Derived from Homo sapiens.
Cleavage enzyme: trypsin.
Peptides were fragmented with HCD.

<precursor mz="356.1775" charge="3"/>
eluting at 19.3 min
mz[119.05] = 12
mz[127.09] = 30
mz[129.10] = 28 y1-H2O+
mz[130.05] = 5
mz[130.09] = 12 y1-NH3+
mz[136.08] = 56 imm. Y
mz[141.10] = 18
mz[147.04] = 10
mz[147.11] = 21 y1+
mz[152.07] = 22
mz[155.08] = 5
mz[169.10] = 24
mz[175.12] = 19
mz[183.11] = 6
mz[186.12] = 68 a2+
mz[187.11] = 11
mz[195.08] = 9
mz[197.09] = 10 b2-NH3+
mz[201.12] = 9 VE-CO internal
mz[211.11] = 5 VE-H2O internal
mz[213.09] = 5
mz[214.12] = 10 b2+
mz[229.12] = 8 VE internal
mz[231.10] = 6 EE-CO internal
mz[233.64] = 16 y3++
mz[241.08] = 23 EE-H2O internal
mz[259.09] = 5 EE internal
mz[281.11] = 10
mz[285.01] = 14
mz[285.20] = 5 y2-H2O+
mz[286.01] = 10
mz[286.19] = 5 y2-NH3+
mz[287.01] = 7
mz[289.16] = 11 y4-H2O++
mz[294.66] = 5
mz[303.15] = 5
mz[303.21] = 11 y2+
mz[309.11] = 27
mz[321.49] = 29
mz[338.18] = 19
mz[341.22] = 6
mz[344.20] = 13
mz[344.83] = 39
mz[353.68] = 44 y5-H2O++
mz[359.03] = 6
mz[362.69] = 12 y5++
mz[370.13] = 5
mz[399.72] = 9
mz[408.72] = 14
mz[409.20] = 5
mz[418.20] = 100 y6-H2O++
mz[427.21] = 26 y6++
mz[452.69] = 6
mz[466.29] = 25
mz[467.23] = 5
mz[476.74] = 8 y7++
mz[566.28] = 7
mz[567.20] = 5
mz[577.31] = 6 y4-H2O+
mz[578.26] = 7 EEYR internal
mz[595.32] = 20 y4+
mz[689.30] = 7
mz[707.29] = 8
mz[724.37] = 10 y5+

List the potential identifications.
NVEEEYRK (secure)

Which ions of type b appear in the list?
b2.